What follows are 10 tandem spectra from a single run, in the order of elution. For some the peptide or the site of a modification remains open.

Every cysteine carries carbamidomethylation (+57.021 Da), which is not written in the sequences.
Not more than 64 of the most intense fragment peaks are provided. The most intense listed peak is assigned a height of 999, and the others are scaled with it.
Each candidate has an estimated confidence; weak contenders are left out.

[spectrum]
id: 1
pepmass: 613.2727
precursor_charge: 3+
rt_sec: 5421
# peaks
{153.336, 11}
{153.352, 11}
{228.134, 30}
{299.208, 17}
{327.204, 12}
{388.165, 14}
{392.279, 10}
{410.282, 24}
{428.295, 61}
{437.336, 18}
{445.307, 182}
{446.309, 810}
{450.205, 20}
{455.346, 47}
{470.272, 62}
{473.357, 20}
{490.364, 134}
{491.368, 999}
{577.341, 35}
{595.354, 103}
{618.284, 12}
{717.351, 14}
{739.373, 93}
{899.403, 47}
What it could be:
* DNYPDGNM[+15.9949]VVVSPDSGR | weak, 60%
Annotated peaks: 717.351 y(7)+; 618.284 y(6)+

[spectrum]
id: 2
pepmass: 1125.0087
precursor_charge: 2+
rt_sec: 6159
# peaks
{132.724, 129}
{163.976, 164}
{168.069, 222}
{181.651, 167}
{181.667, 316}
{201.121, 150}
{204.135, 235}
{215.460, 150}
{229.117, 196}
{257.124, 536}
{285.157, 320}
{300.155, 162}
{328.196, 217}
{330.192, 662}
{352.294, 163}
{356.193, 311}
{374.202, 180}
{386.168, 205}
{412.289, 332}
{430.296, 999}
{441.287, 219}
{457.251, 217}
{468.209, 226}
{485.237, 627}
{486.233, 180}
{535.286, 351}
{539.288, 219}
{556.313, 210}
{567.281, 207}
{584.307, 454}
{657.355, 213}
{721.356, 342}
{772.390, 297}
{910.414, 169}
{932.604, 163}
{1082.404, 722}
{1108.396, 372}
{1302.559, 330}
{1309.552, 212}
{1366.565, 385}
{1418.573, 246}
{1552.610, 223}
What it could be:
* VEAGQVIADGPCTDDGEM[+15.9949]ALGK | strong, 90%
Annotated peaks: 485.237 b(5)+; 257.124 int(AGQ); 584.307 b(6)+; 1366.565 y(13)+; 535.286 y(5)+; 721.356 y(7)+; 1302.559 y(13)-CH4SO+; 285.157 int(GQV); 356.193 int(AGQV); 772.390 y(8)-CH4SO+; 204.135 y(2)+; 468.209 b(5)-NH3+; 1552.610 y(15)+; 657.355 y(7)-CH4SO+; 1309.552 y(12)+; 556.313 a(6)+; 567.281 b(6)-NH3+; 386.168 int(EAGQ); 229.117 b(2)+; 300.155 b(3)+; 201.121 a(2)+

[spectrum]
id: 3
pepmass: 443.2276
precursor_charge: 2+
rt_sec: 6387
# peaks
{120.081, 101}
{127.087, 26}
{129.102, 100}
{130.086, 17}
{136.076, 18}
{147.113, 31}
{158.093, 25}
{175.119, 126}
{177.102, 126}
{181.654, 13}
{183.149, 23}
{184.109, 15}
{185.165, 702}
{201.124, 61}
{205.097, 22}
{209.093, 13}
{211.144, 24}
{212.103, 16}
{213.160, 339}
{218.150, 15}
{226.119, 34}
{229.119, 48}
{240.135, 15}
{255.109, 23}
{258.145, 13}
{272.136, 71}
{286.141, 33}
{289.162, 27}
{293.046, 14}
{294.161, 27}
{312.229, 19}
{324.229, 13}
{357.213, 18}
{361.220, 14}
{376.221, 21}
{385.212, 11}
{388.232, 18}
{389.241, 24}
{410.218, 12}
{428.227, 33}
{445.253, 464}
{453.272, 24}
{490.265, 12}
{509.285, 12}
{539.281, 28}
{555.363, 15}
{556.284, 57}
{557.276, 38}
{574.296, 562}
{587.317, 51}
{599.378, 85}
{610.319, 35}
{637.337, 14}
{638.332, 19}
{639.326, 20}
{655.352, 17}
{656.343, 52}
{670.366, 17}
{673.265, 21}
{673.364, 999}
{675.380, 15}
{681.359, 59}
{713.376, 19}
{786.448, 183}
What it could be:
* GFAAYGTAK | strong, 90%
Annotated peaks: 177.102 a(2)+; 120.081 imm(F); 129.102 y(1)-H2O+; 201.124 y(2)-NH3+; 681.359 y(7)+; 610.319 y(6)+; 147.113 y(1)+; 539.281 y(5)+; 205.097 b(2)+; 376.221 y(4)+; 136.076 imm(Y); 130.086 y(1)-NH3+; 218.150 y(2)+
Likely also present: VLVEGVNR/2 at m/z 443.26, with 175.119 y(1)+; 213.160 b(2)+; 289.162 y(2)+; 312.229 b(3)+; 388.232 y(3)+; 445.253 y(4)+; 574.296 y(5)+; 673.364 y(6)+; 786.448 y(7)+

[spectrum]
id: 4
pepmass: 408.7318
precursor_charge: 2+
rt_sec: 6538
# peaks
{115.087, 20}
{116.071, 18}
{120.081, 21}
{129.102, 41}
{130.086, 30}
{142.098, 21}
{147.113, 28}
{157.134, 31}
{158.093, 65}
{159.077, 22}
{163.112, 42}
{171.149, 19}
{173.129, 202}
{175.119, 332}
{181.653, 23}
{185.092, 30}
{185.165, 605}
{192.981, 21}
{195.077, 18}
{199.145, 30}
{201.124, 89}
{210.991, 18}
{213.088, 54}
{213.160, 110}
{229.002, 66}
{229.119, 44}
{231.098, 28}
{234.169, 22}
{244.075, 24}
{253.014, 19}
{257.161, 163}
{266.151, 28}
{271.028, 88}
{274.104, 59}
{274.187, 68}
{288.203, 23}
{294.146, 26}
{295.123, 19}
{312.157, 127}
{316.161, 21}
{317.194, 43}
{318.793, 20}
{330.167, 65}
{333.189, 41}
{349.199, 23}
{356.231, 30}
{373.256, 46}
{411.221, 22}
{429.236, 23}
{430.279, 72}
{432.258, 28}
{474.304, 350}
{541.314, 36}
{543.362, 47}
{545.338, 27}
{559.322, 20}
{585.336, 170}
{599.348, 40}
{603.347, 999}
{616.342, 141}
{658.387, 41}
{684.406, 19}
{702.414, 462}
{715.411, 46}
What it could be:
* TGDLIAAR | strong, 90%
Annotated peaks: 175.119 y(1)+; 430.279 y(4)+; 158.093 y(1)-NH3+; 274.104 b(3)+; 543.362 y(5)+; 715.411 y(7)+; 317.194 y(3)+; 658.387 y(6)+; 159.077 b(2)+
Likely also present: IVETVVR/2 at m/z 408.25, with 213.160 b(2)+; 274.187 y(2)+; 373.256 y(3)+; 474.304 y(4)+; 603.347 y(5)+; 702.414 y(6)+

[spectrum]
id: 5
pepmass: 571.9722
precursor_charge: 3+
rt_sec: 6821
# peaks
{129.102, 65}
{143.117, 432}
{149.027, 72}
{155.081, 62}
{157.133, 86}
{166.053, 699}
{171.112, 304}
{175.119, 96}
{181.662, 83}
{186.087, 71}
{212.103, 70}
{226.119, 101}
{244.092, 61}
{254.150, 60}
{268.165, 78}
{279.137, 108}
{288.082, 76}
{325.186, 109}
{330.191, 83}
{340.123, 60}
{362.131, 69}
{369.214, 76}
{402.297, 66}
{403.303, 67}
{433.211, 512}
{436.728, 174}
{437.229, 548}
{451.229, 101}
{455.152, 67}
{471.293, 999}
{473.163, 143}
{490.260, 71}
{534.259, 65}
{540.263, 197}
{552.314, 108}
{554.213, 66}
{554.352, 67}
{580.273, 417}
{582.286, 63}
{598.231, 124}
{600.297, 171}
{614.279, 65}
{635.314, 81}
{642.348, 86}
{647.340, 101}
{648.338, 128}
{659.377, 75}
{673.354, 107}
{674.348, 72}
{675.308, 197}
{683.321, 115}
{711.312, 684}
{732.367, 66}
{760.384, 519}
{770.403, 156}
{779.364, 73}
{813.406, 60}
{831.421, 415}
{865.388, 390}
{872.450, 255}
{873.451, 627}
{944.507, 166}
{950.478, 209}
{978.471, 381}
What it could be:
* AVIGTAEQLASSDPGVAK | strong, 90%
Annotated peaks: 471.293 y(5)+; 760.384 y(8)+; 143.117 a(2)+; 831.421 y(9)+; 171.112 b(2)+; 944.507 y(10)+; 770.403 b(8)+; 325.186 int(PGVA); 673.354 y(7)+; 642.348 b(7)+; 129.102 y(1)-H2O+; 254.150 int(PGV); 813.406 y(9)-H2O+

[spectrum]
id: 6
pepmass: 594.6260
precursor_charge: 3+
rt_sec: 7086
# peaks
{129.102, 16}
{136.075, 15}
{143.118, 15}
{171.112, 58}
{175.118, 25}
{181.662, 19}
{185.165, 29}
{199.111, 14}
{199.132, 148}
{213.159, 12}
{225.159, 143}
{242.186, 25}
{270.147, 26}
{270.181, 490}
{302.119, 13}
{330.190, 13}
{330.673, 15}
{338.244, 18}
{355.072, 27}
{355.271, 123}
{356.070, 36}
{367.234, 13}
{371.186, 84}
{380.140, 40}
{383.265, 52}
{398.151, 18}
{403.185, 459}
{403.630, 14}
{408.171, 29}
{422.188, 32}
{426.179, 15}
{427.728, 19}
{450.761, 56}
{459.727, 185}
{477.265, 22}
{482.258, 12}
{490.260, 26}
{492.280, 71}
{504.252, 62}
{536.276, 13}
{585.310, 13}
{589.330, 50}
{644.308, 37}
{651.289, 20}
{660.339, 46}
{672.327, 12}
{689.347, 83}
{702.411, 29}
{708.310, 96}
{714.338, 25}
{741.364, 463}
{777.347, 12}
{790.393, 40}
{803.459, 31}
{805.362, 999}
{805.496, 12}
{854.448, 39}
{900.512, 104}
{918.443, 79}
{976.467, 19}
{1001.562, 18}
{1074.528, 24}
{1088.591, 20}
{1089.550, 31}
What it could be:
* TTQTIYIDADPGEVMK | weak, 60%
Annotated peaks: 918.443 b(8)-H2O+; 660.339 y(6)+; 790.393 y(14)++; 1074.528 y(10)+; 129.102 y(1)-H2O+; 136.075 imm(Y); 330.673 y(6)++
Likely also present: LGVLPGM[+15.9949]GGSQR/2 at m/z 594.31, with 171.112 b(2)+; 175.118 y(1)+; 270.181 b(3)+; 383.265 b(4)+; 504.252 y(5)+; 651.289 y(6)+; 708.310 y(7)+; 805.362 y(8)+

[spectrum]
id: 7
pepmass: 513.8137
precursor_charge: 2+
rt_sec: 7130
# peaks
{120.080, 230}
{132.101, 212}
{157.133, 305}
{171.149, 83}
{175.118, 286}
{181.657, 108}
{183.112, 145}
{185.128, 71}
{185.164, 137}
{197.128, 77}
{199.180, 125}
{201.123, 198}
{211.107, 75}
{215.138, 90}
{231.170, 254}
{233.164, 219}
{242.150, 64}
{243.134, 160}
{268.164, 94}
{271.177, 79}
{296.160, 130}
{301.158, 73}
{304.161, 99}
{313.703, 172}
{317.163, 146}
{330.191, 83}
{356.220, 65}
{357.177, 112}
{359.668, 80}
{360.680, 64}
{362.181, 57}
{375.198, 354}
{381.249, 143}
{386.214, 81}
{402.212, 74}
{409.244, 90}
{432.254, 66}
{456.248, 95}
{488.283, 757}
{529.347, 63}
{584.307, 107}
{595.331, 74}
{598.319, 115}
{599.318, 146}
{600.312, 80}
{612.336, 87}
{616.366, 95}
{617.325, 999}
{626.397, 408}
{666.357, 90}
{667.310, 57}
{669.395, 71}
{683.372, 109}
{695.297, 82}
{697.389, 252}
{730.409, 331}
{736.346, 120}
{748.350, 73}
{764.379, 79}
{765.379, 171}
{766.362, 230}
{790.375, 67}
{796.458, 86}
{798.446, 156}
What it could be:
* AIGVAEGVVVI | strong, 90%
Annotated peaks: 157.133 a(2)+; 231.170 y(2)+; 697.389 b(8)+; 132.101 y(1)+; 598.319 b(7)+; 796.458 b(9)+; 185.128 b(2)+; 669.395 a(8)+; 242.150 b(3)+

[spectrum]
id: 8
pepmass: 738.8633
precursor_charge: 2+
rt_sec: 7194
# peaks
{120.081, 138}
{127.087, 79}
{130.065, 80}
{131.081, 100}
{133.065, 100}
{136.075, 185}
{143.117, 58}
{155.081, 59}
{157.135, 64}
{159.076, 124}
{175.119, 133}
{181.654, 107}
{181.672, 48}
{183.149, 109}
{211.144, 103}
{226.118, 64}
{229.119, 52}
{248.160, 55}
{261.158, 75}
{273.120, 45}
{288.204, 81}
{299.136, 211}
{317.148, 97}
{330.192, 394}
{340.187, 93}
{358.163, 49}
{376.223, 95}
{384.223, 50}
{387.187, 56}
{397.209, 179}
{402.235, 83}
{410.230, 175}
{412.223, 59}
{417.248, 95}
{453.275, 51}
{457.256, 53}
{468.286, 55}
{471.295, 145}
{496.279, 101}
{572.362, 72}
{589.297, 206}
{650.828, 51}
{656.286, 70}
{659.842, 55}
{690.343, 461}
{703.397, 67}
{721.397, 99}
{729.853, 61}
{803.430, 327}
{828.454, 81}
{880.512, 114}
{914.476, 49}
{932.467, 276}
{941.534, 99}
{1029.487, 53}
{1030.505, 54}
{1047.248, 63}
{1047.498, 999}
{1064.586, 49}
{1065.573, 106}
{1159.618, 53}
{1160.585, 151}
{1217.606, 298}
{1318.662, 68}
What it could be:
* SATGIDELTGDELR | very strong, 99%
Annotated peaks: 1047.498 y(9)+; 690.343 y(6)+; 803.430 y(7)+; 1217.606 y(11)+; 932.467 y(8)+; 299.136 b(4)-H2O+; 589.297 y(5)+; 1160.585 y(10)+; 175.119 y(1)+; 159.076 b(2)+; 131.081 a(2)+; 317.148 b(4)+; 417.248 y(3)+; 288.204 y(2)+; 656.286 b(7)-H2O+; 1318.662 y(12)+; 729.853 parent-H2O++; 412.223 b(5)-H2O+; 387.187 int(TGID); 1029.487 y(9)-H2O+; 229.119 int(ID); 650.828 y(12)-H2O++; 358.163 int(IDE)

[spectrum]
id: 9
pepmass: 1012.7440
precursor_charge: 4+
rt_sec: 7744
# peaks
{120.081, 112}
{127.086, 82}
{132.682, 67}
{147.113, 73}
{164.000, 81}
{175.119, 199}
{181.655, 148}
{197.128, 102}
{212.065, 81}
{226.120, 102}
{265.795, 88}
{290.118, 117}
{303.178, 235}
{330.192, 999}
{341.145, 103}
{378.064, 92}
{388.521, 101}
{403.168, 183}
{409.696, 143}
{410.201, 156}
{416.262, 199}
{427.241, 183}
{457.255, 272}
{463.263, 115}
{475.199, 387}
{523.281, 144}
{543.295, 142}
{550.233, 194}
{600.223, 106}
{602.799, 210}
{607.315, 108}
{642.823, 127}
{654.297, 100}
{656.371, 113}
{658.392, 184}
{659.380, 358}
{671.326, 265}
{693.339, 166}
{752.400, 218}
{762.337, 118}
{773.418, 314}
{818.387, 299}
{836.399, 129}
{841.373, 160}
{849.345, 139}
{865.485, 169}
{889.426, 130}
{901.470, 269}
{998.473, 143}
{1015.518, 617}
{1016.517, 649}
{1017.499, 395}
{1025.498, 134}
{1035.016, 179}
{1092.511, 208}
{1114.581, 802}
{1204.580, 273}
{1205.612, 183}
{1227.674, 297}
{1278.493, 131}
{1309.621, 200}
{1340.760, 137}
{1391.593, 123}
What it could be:
* AAM[+15.9949]ANPVFAQITAEPSAM[+15.9949]FPSDNGEQLIVNQDELLQR | strong, 90%
Annotated peaks: 1114.581 y(9)+; 1016.517 y(8)+ 13C; 1015.518 y(8)+; 475.199 b(5)+; 773.418 y(6)+; 818.387 b(8)+; 1227.674 y(10)+; 901.470 y(7)+; 671.326 b(7)+; 303.178 y(2)+; 175.119 y(1)+; 416.262 y(3)+; 550.233 int(PSAM[+15.9949]F); 658.392 y(5)+; 403.168 int(PSAM[+15.9949]); 543.295 int(PVFAQ); 1340.760 y(11)+; 889.426 b(9)+; 290.118 b(3)+; 120.081 imm(F); 600.223 int(PSDNGE); 226.120 b(3)-CH4SO+; 197.128 int(PV); 654.297 b(7)-NH3+

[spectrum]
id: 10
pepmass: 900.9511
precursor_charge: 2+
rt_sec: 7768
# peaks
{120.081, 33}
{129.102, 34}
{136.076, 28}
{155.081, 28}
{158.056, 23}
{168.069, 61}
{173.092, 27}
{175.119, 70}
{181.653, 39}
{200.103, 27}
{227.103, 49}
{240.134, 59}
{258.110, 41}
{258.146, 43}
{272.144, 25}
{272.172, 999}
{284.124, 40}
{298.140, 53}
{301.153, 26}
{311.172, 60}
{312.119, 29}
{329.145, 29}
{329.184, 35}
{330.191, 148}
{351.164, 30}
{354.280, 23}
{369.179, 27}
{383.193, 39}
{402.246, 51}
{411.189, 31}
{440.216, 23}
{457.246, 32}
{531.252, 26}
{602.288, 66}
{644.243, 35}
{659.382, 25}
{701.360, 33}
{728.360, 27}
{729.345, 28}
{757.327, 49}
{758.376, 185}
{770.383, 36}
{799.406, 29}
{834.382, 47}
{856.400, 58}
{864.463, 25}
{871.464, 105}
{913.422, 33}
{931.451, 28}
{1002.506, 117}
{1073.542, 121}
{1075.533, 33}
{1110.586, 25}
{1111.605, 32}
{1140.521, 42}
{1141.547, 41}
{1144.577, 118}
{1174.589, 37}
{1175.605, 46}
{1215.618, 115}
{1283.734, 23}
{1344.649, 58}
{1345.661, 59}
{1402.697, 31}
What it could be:
* GVTAQEAAAMIGVASGDPR | very strong, 99%
Annotated peaks: 272.172 y(2)+; 758.376 y(8)+; 1073.542 y(11)+; 1144.577 y(12)+; 1002.506 y(10)+; 1215.618 y(13)+; 871.464 y(9)+; 175.119 y(1)+; 602.288 y(6)+; 311.172 b(4)-H2O+; 1345.661 y(14)+ 13C; 240.134 b(3)-H2O+; 1344.649 y(14)+; 258.146 b(3)+; 258.110 int(QE); 329.184 b(4)+; 129.102 a(2)+; 913.422 b(10)-NH3+; 701.360 y(7)+; 457.246 b(5)+; 799.406 b(9)+; 329.145 int(AQE); 155.081 int(TA-H2O); 173.092 int(TA); 200.103 int(AQ); 728.360 b(8)+; 301.153 int(TAQ); 531.252 y(5)+; 440.216 b(5)-NH3+

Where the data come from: The sample was taken from Mycobacterium tuberculosis H37Rv. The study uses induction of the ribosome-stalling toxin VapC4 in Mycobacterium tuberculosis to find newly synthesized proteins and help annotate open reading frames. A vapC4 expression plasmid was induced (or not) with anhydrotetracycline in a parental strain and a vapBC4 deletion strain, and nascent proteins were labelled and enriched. Peptides were produced with trypsin as the protease. Instrument: Orbitrap Eclipse.